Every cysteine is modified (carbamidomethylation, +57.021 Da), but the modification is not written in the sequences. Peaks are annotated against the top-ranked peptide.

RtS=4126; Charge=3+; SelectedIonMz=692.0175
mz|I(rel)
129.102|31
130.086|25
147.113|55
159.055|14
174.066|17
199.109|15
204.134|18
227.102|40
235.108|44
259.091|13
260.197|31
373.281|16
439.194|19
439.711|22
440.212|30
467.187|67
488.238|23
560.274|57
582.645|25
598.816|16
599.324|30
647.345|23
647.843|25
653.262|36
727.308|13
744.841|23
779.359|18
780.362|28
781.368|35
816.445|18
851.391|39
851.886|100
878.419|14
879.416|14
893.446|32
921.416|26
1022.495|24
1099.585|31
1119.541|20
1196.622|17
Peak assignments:
147.113,y1
260.197,y2
373.281,y3
816.445,y7
1099.585,y9
1196.622,y10
598.816,y10^2
647.345,y11^2
259.091,b2
467.187,b4
653.262,b5
781.368,b6
878.419,b7
439.711,b7^2
488.238,b8^2
851.391,b14^2
129.102,y1-H2O
130.086,y1-NH3
439.194,a4
727.308,int PWNDVD
647.843,y11^2 isotope
879.416,b7 isotope
Best candidate: [Formyl]-ETAHWKPPPWNDVDILK
Conf.: 0.85
Share of listed intensity explained: 51%
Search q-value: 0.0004
Source protein: NADH dehydrogenase [ubiquinone] iron-sulfur protein 2, mitochondrial (Ndufs2, Q91WD5)
Measured neutral mass: 2073.031 Da

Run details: This one is from Mus musculus. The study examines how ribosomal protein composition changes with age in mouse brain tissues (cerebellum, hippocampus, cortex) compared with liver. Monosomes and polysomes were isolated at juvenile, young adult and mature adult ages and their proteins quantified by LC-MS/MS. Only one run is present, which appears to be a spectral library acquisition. Sample conditions: strain: CD-1 IGS. Digested with trypsin. The instrument in this experiment was Orbitrap Fusion.